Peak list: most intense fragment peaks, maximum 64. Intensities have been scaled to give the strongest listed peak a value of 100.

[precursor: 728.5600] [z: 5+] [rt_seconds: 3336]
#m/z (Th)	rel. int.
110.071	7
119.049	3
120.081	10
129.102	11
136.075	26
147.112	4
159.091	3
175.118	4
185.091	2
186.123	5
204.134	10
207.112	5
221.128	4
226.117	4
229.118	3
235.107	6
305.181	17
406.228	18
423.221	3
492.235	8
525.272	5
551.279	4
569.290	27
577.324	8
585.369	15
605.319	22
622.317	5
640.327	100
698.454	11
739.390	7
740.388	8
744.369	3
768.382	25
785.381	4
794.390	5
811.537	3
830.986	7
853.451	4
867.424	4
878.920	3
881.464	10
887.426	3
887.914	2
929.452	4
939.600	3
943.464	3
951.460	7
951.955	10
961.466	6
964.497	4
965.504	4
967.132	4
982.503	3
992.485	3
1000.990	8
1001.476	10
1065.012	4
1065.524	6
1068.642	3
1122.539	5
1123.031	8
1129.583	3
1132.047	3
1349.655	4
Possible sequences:
  RMGFLYLTFYGHTWQVQDKIDANNVAYTTGK selected as M+1 (85%)
  something unlisted (15%)
Modified residues: none
Elemental formula: C167H245N43O47S
Share of listed intensity explained: 80%
Order taken from the database: R1-F4, Y10-G11, H12-T13, K19-D21, A22-N24
Matched peaks:
- y6, 640.327
- y5, 569.290
- Imm-Y, 136.075
- b6, 768.382
- b5, 605.319
- y4, 406.228
- y3, 305.181
- y1-H2O, 129.102
- b15++ M+1, 951.955
- b7, 881.464
- Imm-F, 120.081
- y2, 204.134
- b4, 492.235
- b18++ M+1, 1123.031
- a5, 577.324
- b16++, 1000.990
- a6, 740.388
- b15++, 951.460
- Imm-H, 110.071
- y7, 739.390
- int. AY, 235.107
- y2-H2O, 186.123
- y17+++, 622.317
- b18++, 1122.539
- int. AY-CO, 207.112
- b13++, 794.390
- b11, 1349.655
- b24+++, 967.132
- b13-H2O++, 785.381
- y1, 147.112
- b8-H2O M+1, 965.504
- y5-H2O, 551.279
- b17++, 1065.012
- b21+++, 867.424
- b8-H2O, 964.497
- b9, 1129.583
- b14++, 887.426
- b8, 982.503
- b16-NH3++, 992.485
- Imm-W, 159.091
- b14-NH3++, 878.920
- int. ID, 229.118

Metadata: Sample: Homo sapiens. Peptides were generated by digestion with trypsin. Fragmentation was done with HCD.